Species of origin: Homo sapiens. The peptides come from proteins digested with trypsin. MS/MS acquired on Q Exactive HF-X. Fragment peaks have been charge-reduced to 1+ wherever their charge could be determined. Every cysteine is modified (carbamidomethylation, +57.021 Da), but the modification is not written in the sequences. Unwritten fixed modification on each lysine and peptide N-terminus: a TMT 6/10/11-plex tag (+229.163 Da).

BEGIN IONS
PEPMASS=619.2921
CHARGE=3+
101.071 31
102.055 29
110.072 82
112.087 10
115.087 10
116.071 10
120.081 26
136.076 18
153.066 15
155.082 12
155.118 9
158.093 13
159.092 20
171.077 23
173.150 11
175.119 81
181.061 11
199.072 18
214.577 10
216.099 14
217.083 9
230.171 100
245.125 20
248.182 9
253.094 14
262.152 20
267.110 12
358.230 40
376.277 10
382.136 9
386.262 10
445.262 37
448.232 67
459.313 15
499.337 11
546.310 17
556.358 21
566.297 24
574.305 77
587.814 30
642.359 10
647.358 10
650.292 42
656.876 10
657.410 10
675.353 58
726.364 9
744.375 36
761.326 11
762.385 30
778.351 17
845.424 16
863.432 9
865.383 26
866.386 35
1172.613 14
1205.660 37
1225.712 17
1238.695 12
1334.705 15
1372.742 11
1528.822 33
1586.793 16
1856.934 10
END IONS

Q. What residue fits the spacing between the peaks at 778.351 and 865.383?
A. It works out to 87.032, which fits serine (S) (residue mass 87.032).

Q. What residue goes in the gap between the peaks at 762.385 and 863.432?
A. Here the gap is 101.047, a match for threonine (T) with its residue mass of 101.048.

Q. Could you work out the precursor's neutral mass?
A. Evaluating 3 × (m/z − 1.00728) gives 1854.854 Da.

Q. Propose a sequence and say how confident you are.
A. QSETSTQSQSDWSR
ID confidence: confident

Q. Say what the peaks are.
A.
whole tag 230.171
y1 175.119
b3 574.305
y3 448.232
b4 675.353
y5 650.292
b1 358.230
b2 445.262
b5-H2O 744.375
immonium Q 101.071
b5 762.385
immonium E 102.055
y7 865.383
immonium W 159.092
y2-NH3 245.125
y2 262.152
int SE-H2O 199.072
y6 778.351
a3 546.310
b6-H2O 845.424
int QS 216.099
y1-NH3 158.093
y6-NH3 761.326
a4 647.358
immonium R-NH3 112.087
int SE 217.083
b6 863.432